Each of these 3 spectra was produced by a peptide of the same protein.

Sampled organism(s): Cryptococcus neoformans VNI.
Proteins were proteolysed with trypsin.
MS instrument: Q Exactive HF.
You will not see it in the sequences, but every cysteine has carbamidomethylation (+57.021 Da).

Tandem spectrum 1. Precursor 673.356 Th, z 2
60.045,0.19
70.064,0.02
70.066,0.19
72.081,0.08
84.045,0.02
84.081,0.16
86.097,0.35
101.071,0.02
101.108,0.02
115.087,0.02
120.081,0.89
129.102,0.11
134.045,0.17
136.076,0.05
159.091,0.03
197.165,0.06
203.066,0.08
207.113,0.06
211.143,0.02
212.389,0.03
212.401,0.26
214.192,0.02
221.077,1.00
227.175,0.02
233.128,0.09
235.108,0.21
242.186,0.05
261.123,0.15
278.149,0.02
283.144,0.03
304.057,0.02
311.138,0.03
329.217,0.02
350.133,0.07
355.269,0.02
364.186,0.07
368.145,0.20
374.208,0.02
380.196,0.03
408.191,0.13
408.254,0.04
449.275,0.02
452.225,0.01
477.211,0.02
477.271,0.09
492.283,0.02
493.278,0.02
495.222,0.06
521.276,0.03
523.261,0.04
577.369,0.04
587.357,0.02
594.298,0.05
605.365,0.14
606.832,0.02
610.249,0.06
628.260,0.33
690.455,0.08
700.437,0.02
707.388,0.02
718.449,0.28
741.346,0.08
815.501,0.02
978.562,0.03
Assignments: {"221.077": "y2", "120.081": "imm. F", "86.097": "imm. L/I", "628.260": "y5", "718.449": "b6", "235.108": "internal FS", "368.145": "y3", "70.066": "imm. P", "60.045": "imm. S", "134.045": "y1", "84.081": "imm. K-NH3", "261.123": "internal PY", "605.365": "b5", "408.191": "internal PYF", "477.271": "internal LSYI", "233.128": "internal PY-CO", "741.346": "y6", "690.455": "a6", "203.066": "y2-H2O", "350.133": "y3-H2O", "364.186": "internal LSY", "610.249": "y5-H2O", "495.222": "internal PYFS", "207.113": "internal FS-CO", "242.186": "b2", "136.076": "imm. Y", "408.254": "b7 2+", "577.369": "a5", "283.144": "internal YF-CO", "521.276": "internal LPYF", "311.138": "internal YF", "978.562": "b8", "374.208": "internal LPY", "329.217": "b3", "700.437": "b6-H2O", "815.501": "b7", "211.143": "internal LP", "227.175": "internal IL", "101.108": "a1", "606.832": "b10 2+", "587.357": "b5-H2O", "214.192": "a2", "492.283": "b4"}
Assignment: KLSYILPYFSD (prob. 99%)

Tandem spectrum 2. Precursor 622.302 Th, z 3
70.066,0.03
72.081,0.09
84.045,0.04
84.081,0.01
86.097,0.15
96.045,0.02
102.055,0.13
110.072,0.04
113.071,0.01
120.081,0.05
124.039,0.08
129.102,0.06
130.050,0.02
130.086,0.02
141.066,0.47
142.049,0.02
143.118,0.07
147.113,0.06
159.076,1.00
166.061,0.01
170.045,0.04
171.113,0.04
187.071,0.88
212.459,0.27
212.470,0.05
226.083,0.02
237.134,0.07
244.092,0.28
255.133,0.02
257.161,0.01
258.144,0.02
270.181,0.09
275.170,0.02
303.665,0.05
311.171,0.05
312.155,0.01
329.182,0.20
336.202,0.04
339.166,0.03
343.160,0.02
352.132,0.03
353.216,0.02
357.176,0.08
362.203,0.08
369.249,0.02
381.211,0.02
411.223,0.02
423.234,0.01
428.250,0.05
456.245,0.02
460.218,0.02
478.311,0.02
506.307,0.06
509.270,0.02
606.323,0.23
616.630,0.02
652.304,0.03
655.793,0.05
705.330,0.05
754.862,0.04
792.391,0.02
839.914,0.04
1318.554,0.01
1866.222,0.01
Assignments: {"159.076": "a2", "187.071": "b2", "244.092": "b3", "606.323": "y5", "329.182": "a4", "86.097": "imm. L/I", "102.055": "imm. E", "72.081": "imm. V", "270.181": "internal GLV", "357.176": "b4", "362.203": "y3", "143.118": "internal GL-CO", "237.134": "internal VH", "147.113": "y1", "129.102": "y1-H2O", "705.330": "y12 2+", "428.250": "a5", "655.793": "y11 2+", "303.665": "y5 2+", "120.081": "imm. F", "110.072": "imm. H", "171.113": "internal GL", "336.202": "internal VVH", "84.045": "imm. E-H2O", "754.862": "y13 2+", "839.914": "y15 2+", "352.132": "internal M[Oxidation]FG", "70.066": "imm. P", "339.166": "b4-H2O", "792.391": "y7", "456.245": "b5", "369.249": "internal GLVV", "616.630": "precursor-NH3 3+", "258.144": "y2-NH3", "130.086": "y1-NH3", "226.083": "b3-H2O", "460.218": "internal PFSQ", "275.170": "y2", "509.270": "y4", "423.234": "internal VVHS", "257.161": "y2-H2O", "84.081": "imm. K-NH3"}
Assignment: GEGLVVHSM[Oxidation]FGEPFSQK (prob. 99%)

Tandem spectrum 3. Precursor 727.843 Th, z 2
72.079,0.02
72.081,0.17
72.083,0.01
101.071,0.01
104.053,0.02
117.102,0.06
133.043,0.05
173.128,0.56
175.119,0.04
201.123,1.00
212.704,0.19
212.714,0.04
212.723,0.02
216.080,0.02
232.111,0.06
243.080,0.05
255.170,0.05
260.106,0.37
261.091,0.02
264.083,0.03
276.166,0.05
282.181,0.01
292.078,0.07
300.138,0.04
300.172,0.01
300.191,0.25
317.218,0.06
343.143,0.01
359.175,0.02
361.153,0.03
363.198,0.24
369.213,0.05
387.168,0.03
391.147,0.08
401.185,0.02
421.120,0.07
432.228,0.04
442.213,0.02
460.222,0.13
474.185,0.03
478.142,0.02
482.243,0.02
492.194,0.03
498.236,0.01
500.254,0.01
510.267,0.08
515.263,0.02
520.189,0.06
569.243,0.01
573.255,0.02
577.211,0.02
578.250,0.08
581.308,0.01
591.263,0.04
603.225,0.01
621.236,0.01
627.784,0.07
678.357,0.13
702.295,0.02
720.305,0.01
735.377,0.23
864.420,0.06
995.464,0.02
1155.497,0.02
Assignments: {"201.123": "b2", "173.128": "a2", "260.106": "internal VC", "300.191": "b3", "363.198": "y3", "735.377": "y7", "72.081": "imm. V", "460.222": "b4", "678.357": "y6", "578.250": "y10 2+", "510.267": "y4", "391.147": "internal VCM", "627.784": "y11 2+", "292.078": "internal CM", "421.120": "internal CME", "232.111": "internal VC-CO", "520.189": "internal VCME", "864.420": "y8", "133.043": "imm. C(cam)", "276.166": "y2", "243.080": "internal ME-H2O", "175.119": "y1", "591.263": "b5", "432.228": "a4", "264.083": "internal CM-CO", "478.142": "internal CMEG", "442.213": "b4-H2O", "995.464": "y9", "104.053": "imm. M", "573.255": "b5-H2O", "261.091": "internal ME", "359.175": "internal VVC", "702.295": "b6-H2O", "1155.497": "y10", "569.243": "y10-H2O 2+", "498.236": "y9 2+", "720.305": "b6", "282.181": "b3-H2O", "581.308": "y5"}
Assignment: TVVCMEGPAFSTR (prob. 99%)

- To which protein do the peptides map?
  S-methyl-5'-thioadenosine phosphorylase (CNAG_00165, J9VDD8).

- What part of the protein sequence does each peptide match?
  GEGLVVHSMFGEPFSQK (154-170), TVVCMEGPAFSTR (196-208), KLSYILPYFSD (321-331).

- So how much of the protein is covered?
  That is 41 of 331 residues, so 12%.